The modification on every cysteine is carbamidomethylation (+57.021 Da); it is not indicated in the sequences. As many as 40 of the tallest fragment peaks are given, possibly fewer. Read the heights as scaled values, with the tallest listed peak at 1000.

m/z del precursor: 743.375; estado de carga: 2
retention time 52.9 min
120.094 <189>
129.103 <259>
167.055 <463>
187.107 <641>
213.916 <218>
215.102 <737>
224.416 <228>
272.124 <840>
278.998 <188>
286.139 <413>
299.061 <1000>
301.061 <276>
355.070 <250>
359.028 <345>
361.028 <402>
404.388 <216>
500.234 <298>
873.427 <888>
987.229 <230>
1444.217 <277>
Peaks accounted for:
mz,ion
873.427,y8+
272.124,b3+
215.102,b2+
187.107,a2+
286.139,int GID
500.234,b5+
129.103,y1-H2O+
Best hit: DVGIDIPQSDVEAK, 90%
PTMs: none | Monoisotopic mass: 1484.7359 Da | Explained intensity: 49% | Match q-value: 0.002

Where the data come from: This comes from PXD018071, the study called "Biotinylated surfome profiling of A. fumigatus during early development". The biological material was derived from Aspergillus fumigatus CEA10. Recorded for this sample: strain: CEA10; extract: SDS buffer extract. Protease for the digest: trypsin. Instrument for these spectra: Q Exactive HF.